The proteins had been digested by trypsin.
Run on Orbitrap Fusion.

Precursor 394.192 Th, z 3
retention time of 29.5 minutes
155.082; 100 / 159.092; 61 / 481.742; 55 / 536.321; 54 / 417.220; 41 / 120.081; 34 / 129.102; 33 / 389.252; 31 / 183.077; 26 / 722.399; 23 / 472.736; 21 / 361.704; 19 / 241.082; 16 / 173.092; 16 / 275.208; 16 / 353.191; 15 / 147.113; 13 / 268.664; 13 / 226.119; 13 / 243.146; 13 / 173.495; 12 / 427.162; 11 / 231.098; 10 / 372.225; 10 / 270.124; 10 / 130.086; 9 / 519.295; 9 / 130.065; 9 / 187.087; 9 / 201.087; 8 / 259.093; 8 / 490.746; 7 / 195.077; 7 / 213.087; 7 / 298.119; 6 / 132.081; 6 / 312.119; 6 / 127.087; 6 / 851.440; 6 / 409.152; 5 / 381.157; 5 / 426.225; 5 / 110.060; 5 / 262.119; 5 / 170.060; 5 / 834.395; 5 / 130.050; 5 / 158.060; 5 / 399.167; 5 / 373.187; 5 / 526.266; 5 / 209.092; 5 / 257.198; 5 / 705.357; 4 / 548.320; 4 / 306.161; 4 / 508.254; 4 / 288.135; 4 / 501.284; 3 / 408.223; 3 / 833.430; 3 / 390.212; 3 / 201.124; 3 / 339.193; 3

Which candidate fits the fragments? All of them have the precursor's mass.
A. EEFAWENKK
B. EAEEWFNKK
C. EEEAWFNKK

B fits best. Matched b and y ions stand at 5 for A, 12 for B and 9 for C.

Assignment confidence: 99%
Labelled peaks:
- immonium F, 120.081
- y1-H2O, 129.102
- y1-NH3, 130.086
- y1, 147.113
- immonium W, 159.092
- a2, 173.092
- b2-H2O, 183.077
- b2, 201.087
- internal-EE-CO, 231.098
- internal-EE-H2O, 241.082
- internal-NK, 243.146
- y2-H2O, 257.198
- internal-EE, 259.093
- internal-FN, 262.119
- y4^2+, 268.664
- y2, 275.208
- b3-H2O, 312.119
- y5-NH3^2+, 353.191
- y5^2+, 361.704
- y3-NH3, 372.225
- y3, 389.252
- internal-FNK, 390.212
- y6-H2O^2+, 417.220
- y6^2+, 426.225
- y7-H2O^2+, 481.742
- y7^2+, 490.746
- y4-NH3, 519.295
- y8^2+, 526.266
- y4, 536.321
- y5, 722.399
- y6-H2O, 833.430
- y6, 851.440